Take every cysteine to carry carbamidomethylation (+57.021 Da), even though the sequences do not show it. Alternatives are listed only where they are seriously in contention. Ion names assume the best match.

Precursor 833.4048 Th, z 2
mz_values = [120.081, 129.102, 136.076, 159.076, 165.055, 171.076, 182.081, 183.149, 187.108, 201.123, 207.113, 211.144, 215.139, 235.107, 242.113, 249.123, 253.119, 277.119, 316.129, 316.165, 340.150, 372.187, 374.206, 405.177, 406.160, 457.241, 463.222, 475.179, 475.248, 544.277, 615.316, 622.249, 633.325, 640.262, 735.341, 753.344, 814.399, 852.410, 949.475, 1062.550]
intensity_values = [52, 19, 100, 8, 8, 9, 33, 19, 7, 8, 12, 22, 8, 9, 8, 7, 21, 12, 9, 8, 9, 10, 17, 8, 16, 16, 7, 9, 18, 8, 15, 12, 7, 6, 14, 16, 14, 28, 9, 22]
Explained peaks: 182.081 is y1 +Y, 253.119 is y2 +A, 340.150 is y3 +S, 814.399 is y7, 187.108 is b2 +VS, 463.222 is b4 +FE, 852.410 is b7 +EFL, 949.475 is b8 +P, 1062.550 is b9 +I, 235.107 is y2-H2O, 316.165 is b3-H2O, 159.076 is internal SA, 183.149 is internal LP-CO, 211.144 is internal LP, 249.123 is internal FE-CO, 277.119 is internal FE, 374.206 is internal PIY, 406.160 is internal FEE, 633.325 is internal PIYTSA, 120.081 is Imm-F, 136.076 is Imm-Y
Proposed sequence: VSFEEFLPIYTSAY
Estimated probability: 99%
Modifications: none
Calculated mass: 1664.7974 Da
Bond coverage: 8 of 13
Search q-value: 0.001
Taxon: Nematostella vectensis
Observed mass: 1664.795 Da
Peptide ends: one end was not made by the enzyme

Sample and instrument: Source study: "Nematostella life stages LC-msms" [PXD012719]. Origin (species): Nematostella vectensis. Peptides were generated by digestion with trypsin. Instrument | Q Exactive. Where isotope peaks gave a fragment's charge, it was converted to its singly charged m/z.